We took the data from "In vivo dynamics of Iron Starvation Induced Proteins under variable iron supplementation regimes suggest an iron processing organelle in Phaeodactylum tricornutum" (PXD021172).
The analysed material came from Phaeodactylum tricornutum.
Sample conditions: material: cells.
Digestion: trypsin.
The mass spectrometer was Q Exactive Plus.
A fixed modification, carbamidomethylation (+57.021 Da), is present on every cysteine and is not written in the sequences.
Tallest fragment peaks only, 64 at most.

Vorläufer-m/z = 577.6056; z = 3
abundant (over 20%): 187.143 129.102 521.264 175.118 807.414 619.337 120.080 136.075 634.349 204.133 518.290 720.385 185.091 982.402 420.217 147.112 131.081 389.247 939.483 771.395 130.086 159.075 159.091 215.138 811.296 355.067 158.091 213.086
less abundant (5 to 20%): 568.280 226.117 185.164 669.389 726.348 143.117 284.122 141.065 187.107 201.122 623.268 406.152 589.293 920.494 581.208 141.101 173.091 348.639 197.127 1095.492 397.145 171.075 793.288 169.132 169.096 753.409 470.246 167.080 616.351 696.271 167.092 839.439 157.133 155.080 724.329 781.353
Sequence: DPACHETLSTTETLR
ID confidence: confident, 99%
Modifications: only the fixed ones; Theoretical neutral mass: 1729.7941 Da; Precursor mass error: +0.5 ppm; Backbone bonds with an ion: 10 of 14; Protein: MPN domain-containing protein (PTTT1_LOCUS44252, A0A8J9TKL9); Residues: 47-61; Protein's organism: Phaeodactylum tricornutum; Stretches of unproven order: D1-P2, C4-H5, E6-T7, T13-L14
Explained peaks:
y_1 +R: 175.118
y_3 +TL: 389.247
y_4 +E: 518.290
y_5 +T: 619.337
y_6 +T: 720.385
y_7 +S: 807.414
y_8 +L: 920.494
b_2 +DP: 213.086
b_3 +A: 284.122
b_5 +CH: 581.208
b_7 +ET: 811.296
b_7++: 406.152
y_1-NH3: 158.091
b_7-H2O: 793.288
b_7-H2O++: 397.145
a_2: 185.091
internal-PACHET: 696.271
Further peaks fit a co-eluting peptide: KFSGSGSDTDIITSSAR, charge 3, m/z 576.95; its peaks: b_4 420.217, y_5 521.264, y_6 634.349, b_10 982.402, b_11 1095.492